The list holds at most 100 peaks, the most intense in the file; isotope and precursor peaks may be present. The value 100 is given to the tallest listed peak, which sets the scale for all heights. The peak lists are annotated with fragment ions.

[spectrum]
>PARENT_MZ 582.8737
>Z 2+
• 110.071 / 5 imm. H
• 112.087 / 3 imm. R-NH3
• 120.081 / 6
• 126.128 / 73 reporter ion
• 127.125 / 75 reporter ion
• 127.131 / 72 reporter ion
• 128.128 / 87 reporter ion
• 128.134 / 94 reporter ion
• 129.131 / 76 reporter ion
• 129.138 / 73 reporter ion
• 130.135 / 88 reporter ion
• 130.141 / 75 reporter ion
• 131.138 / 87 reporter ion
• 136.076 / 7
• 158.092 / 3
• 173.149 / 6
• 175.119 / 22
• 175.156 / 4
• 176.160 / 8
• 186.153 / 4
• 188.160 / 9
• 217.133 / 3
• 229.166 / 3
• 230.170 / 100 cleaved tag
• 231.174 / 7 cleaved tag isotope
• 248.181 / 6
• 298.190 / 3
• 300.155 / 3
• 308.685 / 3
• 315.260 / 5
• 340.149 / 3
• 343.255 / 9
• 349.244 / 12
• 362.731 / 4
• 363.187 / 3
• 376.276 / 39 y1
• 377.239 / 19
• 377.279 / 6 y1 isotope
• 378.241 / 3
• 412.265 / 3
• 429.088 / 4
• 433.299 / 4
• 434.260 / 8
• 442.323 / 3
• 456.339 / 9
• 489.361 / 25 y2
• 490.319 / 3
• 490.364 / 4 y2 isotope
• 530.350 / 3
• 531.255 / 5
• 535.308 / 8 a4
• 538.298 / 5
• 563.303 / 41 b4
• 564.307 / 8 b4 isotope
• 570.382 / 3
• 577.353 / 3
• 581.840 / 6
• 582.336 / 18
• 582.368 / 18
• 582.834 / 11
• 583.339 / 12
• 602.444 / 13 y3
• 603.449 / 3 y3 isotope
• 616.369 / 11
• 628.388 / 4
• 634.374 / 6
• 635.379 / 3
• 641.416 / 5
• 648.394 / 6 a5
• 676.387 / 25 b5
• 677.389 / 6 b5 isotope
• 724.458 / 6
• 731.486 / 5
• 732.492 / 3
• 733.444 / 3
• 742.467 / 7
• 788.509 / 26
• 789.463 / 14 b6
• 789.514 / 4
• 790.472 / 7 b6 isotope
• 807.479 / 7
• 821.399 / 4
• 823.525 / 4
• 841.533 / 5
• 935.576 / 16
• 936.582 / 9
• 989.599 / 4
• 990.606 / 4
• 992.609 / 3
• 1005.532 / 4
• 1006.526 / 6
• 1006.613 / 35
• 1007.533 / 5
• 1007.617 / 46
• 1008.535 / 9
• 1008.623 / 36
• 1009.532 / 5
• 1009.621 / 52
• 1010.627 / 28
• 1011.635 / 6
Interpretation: [Acetyl]-RNHLIIK[TMT6plex] (prob. 80%); none of these (prob. 20%)
Precursor neutral mass: 1163.733 Da

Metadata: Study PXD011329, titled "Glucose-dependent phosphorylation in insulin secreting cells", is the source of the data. Sample species: Rattus norvegicus. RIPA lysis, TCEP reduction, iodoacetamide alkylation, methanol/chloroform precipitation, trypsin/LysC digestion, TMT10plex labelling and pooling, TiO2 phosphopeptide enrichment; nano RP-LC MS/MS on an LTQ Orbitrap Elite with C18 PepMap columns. Sample details: strain: INS-1E; material: cell lysate; medium: Krebs-Ringer bicarbonate HEPES buffer; multiplexed conditions: high glucose 16.7 mM and low glucose 2.5 mM at 5, 30 and 60 min. Cleavage enzyme: trypsin. Spectrometer: LTQ Orbitrap Elite.